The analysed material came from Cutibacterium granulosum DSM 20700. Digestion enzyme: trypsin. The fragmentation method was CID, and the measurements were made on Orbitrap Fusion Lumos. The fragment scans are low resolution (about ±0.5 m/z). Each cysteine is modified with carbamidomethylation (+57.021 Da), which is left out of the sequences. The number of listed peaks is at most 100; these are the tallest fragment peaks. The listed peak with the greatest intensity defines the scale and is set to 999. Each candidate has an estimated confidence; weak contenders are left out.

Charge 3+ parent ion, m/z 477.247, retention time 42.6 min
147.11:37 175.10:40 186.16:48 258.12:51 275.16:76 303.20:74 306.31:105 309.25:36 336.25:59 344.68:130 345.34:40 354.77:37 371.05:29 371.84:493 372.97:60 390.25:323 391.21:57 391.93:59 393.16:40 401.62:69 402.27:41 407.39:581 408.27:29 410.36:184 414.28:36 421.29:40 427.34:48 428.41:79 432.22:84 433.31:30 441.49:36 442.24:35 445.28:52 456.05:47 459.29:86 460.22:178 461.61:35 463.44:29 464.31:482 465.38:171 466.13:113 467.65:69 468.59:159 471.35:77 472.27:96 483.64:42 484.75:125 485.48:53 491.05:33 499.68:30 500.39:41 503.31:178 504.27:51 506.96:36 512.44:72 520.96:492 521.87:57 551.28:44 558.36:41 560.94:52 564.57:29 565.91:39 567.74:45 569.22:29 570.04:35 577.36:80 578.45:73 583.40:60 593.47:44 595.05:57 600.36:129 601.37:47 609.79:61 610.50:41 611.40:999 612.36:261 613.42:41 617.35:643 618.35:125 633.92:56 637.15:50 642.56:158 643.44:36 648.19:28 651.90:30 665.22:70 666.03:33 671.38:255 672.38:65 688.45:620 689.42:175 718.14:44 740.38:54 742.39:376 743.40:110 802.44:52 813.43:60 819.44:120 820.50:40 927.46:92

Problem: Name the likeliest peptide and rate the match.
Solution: HGVVAFMANLDQK (prob. 99%)

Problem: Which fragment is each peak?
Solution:
* 147.11 = y1
* 275.16 = y2
* 306.31 = b6++
* 344.68 = y6++
* 371.84 = b7++
* 390.25 = y3
* 391.21 = y3 isotope
* 407.39 = b8++
* 410.36 = y7++
* 464.31 = b5 or b9++
* 503.31 = y4
* 504.27 = y4 isotope
* 520.96 = b10++
* 600.36 = y5-NH3
* 601.37 = y5-NH3 isotope
* 611.40 = b6
* 612.36 = b6 isotope
* 617.35 = y5
* 642.56 = b12++
* 671.38 = y6-NH3
* 672.38 = y6-NH3 isotope
* 688.45 = y6
* 689.42 = y6 isotope
* 742.39 = b7
* 743.40 = b7 isotope
* 813.43 = b8
* 819.44 = y7
* 820.50 = y7 isotope
* 927.46 = b9

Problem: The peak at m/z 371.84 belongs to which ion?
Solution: That's b7++ at m/z 371.84, in other words the first 7 residues (HGVVAFM), charge 2+.

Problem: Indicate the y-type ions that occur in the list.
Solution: y1, y2, y3, y4, y5, y6 and y7.

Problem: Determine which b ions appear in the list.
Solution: b6, b7, b8, b9, b10 and b12.